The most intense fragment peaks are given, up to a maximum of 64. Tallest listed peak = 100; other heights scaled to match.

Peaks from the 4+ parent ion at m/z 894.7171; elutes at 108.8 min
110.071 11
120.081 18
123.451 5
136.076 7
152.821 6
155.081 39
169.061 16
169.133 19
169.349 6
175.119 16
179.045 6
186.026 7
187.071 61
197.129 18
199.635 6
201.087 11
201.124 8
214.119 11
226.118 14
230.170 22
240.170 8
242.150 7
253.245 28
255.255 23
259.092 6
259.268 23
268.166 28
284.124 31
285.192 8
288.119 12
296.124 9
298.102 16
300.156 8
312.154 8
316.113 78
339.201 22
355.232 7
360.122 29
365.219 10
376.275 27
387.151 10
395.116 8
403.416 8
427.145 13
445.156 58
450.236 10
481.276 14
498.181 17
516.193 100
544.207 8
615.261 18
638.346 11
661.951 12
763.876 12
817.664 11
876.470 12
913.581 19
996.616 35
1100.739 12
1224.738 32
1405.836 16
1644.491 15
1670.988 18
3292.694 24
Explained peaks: 516.19 is b5, 316.11 is b3, 187.07 is b2, 445.16 is b4, 996.62 is y9-CH4SO, 1224.74 is y11-CH4SO, 284.12 is int. PGE, 360.12 is int. PM[Oxidation]D, 268.17 is int. PVA, 339.20 is int. PVAA, 913.58 is y8, 615.26 is b6, 498.18 is b5-H2O, 175.12 is y1, 169.06 is b2-H2O, 298.10 is b3-H2O, 226.12 is int. APG, 481.28 is int. PVAAAA, 427.15 is b4-H2O, 288.12 is a3, 214.12 is int. AAA, 365.22 is int. PGIP, 387.15 is int. GEEA, 300.16 is int. EAV, 355.23 is int. LQL, 242.15 is int. VAA
Leading candidate: [Acetyl]-SGEEAVVVAEPVAAAAPGIPGEPM[Oxidation]DIM[Oxidation]TALQLVLR - 60%
Precursor neutral mass: 3574.839 Da

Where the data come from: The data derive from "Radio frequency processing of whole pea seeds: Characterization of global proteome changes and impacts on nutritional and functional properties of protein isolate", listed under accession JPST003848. The biological source of the sample is Lathyrus oleraceus subsp. oleraceus. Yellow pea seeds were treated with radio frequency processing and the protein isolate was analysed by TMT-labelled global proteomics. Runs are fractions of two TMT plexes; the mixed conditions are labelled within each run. Experimental condition: material: seed protein isolate. The protein sample was treated with trypsin for digestion. Measurements were performed with Q Exactive as the instrument.